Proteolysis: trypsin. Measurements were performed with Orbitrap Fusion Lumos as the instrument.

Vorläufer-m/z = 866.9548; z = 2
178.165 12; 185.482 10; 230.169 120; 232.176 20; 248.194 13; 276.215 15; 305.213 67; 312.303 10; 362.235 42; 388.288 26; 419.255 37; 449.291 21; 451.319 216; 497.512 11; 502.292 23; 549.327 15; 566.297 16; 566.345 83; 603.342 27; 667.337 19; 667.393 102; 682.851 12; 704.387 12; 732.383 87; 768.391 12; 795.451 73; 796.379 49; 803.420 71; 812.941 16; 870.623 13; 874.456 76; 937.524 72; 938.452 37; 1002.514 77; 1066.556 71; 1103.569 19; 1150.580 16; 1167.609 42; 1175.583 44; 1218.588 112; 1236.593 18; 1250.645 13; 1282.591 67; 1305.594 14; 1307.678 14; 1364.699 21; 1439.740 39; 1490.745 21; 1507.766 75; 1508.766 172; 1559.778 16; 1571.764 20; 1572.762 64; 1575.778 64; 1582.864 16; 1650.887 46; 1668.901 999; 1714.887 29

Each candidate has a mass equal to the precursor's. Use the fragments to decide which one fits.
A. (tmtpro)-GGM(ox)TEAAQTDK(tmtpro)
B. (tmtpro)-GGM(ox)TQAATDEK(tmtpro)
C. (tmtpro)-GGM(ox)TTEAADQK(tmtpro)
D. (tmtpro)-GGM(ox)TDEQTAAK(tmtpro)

Which one? A, (tmtpro)-GGM(ox)TEAAQTDK(tmtpro). b and y ions that find a matching peak: 14 for A, 8 for B, 9 for C and 8 for D.

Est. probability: 99%
Fragment annotation: whole tag = 305.213, b1 = 362.235, b2 = 419.255, y1 = 451.319, b3-64 = 502.292, b3 = 566.297, y2 = 566.345, b4-64 = 603.342, b4 = 667.337, y3 = 667.393, b5-64 = 732.383, a5 = 768.391, y4 = 795.451, b5 = 796.379, b6-64 = 803.420, b7-64 = 874.456, y6 = 937.524, b7 = 938.452, b8-64 = 1002.514, y7 = 1066.556, b9-64 = 1103.569, y8-17 = 1150.580, y8 = 1167.609, b10-64 = 1218.588, y9-64 = 1250.645, b10 = 1282.591, y10-64 = 1307.678